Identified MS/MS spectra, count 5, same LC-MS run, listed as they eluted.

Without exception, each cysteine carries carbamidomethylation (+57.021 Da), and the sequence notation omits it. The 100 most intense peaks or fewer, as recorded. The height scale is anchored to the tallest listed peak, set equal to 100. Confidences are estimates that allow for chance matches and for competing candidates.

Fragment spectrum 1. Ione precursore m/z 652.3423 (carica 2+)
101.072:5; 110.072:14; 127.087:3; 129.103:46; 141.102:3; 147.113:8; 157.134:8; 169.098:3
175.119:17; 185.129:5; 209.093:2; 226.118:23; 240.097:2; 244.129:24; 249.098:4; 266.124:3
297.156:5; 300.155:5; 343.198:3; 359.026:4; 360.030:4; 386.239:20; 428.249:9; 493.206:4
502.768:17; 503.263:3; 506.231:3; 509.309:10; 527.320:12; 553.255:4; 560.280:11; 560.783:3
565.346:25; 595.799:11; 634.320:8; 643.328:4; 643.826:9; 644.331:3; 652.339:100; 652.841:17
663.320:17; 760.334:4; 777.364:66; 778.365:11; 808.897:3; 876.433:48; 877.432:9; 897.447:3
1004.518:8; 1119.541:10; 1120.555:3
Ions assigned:
| m/z | ion |
|---|---|
| 175.119 | y1 |
| 663.320 | y5 |
| 777.364 | y6 |
| 876.433 | y7 |
| 1004.518 | y8 |
| 502.768 | y8 2+ |
| 1119.541 | y9 |
| 560.280 | y9 2+ |
| 595.799 | y10 2+ |
| 185.129 | b2 |
| 300.155 | b3 |
| 428.249 | b4 |
| 527.320 | b5 |
| 760.334 | y6-NH3 |
| 509.309 | b5-H2O |
| 157.134 | a2 |
| 643.328 | precursor-H2O 2+ |
| 643.826 | precursor-NH3 2+ |
| 652.339 | precursor 2+ |
| 244.129 | int DK |
| 343.198 | int DKV |
| 101.072 | immonium Q |
| 560.783 | y9 2+ 13C |
| 644.331 | precursor-NH3 2+ 13C |
| 652.841 | precursor 2+ 13C |
| 778.365 | y6 13C |
| 877.432 | y7 13C |
First choice: LADKVNSSWQR (prob. 0.99)
Mods: none; Elemental formula: C56H90N18O18

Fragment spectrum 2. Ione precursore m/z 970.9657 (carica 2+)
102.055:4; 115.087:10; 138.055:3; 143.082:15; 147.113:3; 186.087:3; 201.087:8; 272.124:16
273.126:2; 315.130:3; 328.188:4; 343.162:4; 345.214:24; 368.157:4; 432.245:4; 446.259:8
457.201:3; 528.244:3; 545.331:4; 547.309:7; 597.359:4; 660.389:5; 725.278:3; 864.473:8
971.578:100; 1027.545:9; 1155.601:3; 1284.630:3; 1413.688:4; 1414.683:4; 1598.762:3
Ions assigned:
| m/z | ion |
|---|---|
| 147.113 | y1 |
| 345.214 | y3 |
| 446.259 | y4 |
| 547.309 | y5 |
| 660.389 | y6 |
| 864.473 | y8 |
| 1027.545 | y9 |
| 1155.601 | y10 |
| 1284.630 | y11 |
| 1413.688 | y12 |
| 1598.762 | y15 |
| 143.082 | b2 |
| 272.124 | b3 |
| 343.162 | b4 |
| 457.201 | b6 |
| 528.244 | b7 |
| 328.188 | y3-NH3 |
| 115.087 | a2 |
| 186.087 | int AGG |
| 201.087 | int AE |
| 315.130 | int EAGG |
| 368.157 | int YGF |
| 102.055 | immonium E |
| 273.126 | b3 13C |
| 1414.683 | y12 13C |
First choice: AAEAGGAEEQYGFLTTPTK (prob. 0.99)
Mods: none; Elemental formula: C85H129N21O31

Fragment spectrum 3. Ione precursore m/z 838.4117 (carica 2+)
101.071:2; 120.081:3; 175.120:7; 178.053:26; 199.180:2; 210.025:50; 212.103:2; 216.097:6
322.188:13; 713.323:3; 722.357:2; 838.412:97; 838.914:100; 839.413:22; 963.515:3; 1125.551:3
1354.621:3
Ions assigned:
| m/z | ion |
|---|---|
| 175.120 | y1 |
| 322.188 | y2 |
| 963.515 | y7 |
| 216.097 | b2 |
| 713.323 | b6 |
| 1354.621 | b11 |
| 722.357 | y11-NH3 2+ |
| 838.412 | precursor 2+ |
| 101.071 | immonium Q |
| 120.081 | immonium F |
| 838.914 | precursor 2+ 13C |
| 839.413 | precursor 2+ 13C2 |
First choice: SQPERDWVLNEFR (prob. 0.90)
Mods: none; Elemental formula: C74H110N22O23

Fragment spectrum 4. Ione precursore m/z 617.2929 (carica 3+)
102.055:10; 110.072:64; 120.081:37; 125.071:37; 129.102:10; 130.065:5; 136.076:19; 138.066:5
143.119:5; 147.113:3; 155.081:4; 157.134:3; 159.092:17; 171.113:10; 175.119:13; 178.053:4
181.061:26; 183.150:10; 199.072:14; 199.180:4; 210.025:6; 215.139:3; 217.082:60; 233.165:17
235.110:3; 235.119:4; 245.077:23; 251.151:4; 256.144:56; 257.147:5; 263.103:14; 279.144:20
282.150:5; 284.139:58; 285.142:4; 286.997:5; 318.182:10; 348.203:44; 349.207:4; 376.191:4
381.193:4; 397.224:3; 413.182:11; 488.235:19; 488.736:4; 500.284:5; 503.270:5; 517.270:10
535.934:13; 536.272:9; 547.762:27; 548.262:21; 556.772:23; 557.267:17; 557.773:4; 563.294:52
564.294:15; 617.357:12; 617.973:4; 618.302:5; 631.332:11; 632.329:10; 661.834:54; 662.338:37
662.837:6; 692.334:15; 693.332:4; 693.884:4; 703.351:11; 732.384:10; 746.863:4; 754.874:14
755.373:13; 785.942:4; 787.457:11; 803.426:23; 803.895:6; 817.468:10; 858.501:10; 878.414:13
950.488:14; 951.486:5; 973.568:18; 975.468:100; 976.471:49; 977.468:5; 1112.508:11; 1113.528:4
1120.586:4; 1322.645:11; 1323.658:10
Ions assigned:
| m/z | ion |
|---|---|
| 175.119 | y1 |
| 563.294 | y5 |
| 282.150 | y5 2+ |
| 692.334 | y6 |
| 878.414 | y7 |
| 975.468 | y8 |
| 488.235 | y8 2+ |
| 556.772 | y9 2+ |
| 661.834 | y11 2+ |
| 754.874 | y12 2+ |
| 535.934 | y13 3+ |
| 245.077 | b2 |
| 547.762 | y9-H2O 2+ |
| 217.082 | a2 |
| 155.081 | int PG |
| 235.119 | int HP |
| 251.151 | int IH |
| 256.144 | int PW-CO |
| 284.139 | int PW |
| 348.203 | int PIH |
| 381.193 | int PWP |
| 397.224 | int WPI |
| 413.182 | int EPW |
| 631.332 | int PWPIH |
| 102.055 | immonium E |
| 110.072 | immonium H |
| 120.081 | immonium F |
| 159.092 | immonium W |
| 257.147 | int PW-CO 13C |
| 285.142 | int PW 13C |
| 349.207 | int PIH 13C |
| 488.736 | y8 2+ 13C |
| 536.272 | y13 3+ 13C |
| 548.262 | y9-H2O 2+ 13C |
| 564.294 | y5 13C |
| 662.338 | y11 2+ 13C |
| 662.837 | y11 2+ 13C2 |
| 693.332 | y6 13C |
| 755.373 | y12 2+ 13C |
| 976.471 | y8 13C |
| 977.468 | y8 13C2 |
First choice: DEPWPIHPWEPGSFR (prob. 0.99)
Mods: none; Elemental formula: C88H116N22O23

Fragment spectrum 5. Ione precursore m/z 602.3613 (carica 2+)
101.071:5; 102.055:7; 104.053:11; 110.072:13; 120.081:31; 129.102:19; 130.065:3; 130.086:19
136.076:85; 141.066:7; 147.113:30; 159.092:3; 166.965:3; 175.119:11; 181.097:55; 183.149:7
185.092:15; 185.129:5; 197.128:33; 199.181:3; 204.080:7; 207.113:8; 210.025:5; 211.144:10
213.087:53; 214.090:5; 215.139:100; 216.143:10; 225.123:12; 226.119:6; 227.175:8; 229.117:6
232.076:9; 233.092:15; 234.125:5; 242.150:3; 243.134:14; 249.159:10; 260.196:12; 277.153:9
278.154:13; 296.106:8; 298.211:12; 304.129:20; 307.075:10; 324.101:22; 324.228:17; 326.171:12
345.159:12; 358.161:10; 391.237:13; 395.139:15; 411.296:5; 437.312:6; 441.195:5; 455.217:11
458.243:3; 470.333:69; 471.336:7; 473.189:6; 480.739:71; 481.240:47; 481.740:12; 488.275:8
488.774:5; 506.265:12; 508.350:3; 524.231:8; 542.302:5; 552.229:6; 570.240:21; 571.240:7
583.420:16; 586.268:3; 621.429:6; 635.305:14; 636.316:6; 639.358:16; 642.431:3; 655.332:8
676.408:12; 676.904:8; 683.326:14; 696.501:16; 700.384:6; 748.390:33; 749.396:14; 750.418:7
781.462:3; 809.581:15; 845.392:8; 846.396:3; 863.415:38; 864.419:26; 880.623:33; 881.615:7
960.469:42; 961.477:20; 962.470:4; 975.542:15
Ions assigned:
| m/z | ion |
|---|---|
| 147.113 | y1 |
| 260.196 | y2 |
| 470.333 | y4 |
| 583.420 | y5 |
| 696.501 | y6 |
| 809.581 | y7 |
| 880.623 | y8 |
| 324.101 | b2 |
| 395.139 | b3 |
| 129.102 | y1-H2O |
| 130.086 | y1-NH3 |
| 296.106 | a2 |
| 298.211 | int ALL |
| 324.228 | int LLP |
| 345.159 | int CAL |
| 411.296 | int ALLL |
| 437.312 | int LLLP |
| 458.243 | int CALL |
| 136.076 | immonium Y |
| 471.336 | y4 13C |
First choice: YCALLLPLLK (prob. 0.99)
Mods: only the fixed ones; Elemental formula: C58H98N12O13S
Likely also present: ELPDLEDLMK/2 at m/z 601.80, with b2 243.134, y2 278.154, y3 391.237, y4 506.265, y5 635.305, y6 748.390, y7 863.415, y8 960.469

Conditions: Sample from Homo sapiens. The sample: strain: U2OS; material: cells. Digest: trypsin. Run on Q Exactive.